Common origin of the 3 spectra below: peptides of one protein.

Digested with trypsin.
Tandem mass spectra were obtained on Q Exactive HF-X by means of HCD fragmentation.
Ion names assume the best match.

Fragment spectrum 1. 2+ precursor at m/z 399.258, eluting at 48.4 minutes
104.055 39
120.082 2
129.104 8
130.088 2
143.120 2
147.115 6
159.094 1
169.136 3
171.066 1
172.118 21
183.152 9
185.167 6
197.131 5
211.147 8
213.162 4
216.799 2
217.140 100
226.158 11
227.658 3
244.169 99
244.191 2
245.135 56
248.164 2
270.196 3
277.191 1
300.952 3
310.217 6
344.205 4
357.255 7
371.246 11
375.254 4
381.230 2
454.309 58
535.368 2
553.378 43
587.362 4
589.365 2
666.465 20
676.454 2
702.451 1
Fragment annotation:
- immonium M, 104.055
- y1-H2O, 129.104
- y1-NH3, 130.088
- y1, 147.115
- internal-VP-CO, 169.136
- internal-PL-CO, 183.152
- internal-LV-CO, 185.167
- internal-VP, 197.131
- internal-PL, 211.147
- internal-LV, 213.162
- a2, 217.140
- y2-H2O, 226.158
- y4²⁺, 227.658
- y2, 244.169
- b2, 245.135
- y5²⁺, 277.191
- internal-LVP, 310.217
- b3, 344.205
- y3, 357.255
- y4, 454.309
- y5, 553.378
- y6, 666.465
Best candidate: MLVPLPK
Certainty: near certain, 99%
Could also be: none close

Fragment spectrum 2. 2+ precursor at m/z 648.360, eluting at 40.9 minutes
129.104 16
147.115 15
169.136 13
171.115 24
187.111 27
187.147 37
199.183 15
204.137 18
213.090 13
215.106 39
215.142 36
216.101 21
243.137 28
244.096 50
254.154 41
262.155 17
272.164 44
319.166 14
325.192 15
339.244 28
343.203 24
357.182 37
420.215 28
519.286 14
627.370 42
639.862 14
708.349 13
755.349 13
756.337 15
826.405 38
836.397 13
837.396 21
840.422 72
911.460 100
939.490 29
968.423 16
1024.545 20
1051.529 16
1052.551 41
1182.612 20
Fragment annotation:
- y1-H2O, 129.104
- y1, 147.115
- b2, 171.115
- y2-NH3, 187.111
- y2, 204.137
- b3-H2O, 254.154
- b3, 272.164
- y3, 319.166
- internal-GTIA, 343.203
- y4, 420.215
- y5, 519.286
- y8, 840.422
- y9, 911.460
- y10, 1024.545
- y12, 1182.612
Best candidate: IGTIAGTYVTDGK
Certainty: very likely, 90%
Could also be: none close

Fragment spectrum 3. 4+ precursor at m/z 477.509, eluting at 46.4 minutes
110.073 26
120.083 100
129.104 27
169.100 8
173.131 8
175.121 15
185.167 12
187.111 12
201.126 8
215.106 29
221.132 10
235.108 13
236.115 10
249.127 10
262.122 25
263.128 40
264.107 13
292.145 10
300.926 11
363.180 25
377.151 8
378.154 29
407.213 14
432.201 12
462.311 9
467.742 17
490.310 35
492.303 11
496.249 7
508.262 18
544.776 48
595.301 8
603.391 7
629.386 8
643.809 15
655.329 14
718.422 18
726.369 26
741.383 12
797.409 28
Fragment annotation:
- immonium H, 110.073
- immonium F, 120.083
- y1, 175.121
- internal-TF-CO, 221.132
- internal-TF, 249.127
- internal-PGH, 292.145
- internal-PGHA, 363.180
- y3, 407.213
- a4, 462.311
- y8²⁺, 467.742
- b4, 490.310
- y9²⁺, 496.249
- y4, 508.262
- y10²⁺, 544.776
- y11²⁺, 595.301
- b5, 603.391
- y12-H2O²⁺, 643.809
- y5, 655.329
- b6, 718.422
- y6, 726.369
- y7, 797.409
Best candidate: KITFLDTPGHAAFTTMR
Certainty: near certain, 99%
Could also be: none close

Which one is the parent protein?
Translation initiation factor IF-2 (infB, A0A1D2K5S3, Brochothrix thermosphacta).

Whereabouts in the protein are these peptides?
MLVPLPK (186-192), KITFLDTPGHAAFTTMR (325-341), IGTIAGTYVTDGK (695-707).

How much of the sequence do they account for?
Coverage: 37 of 777 residues, 5%.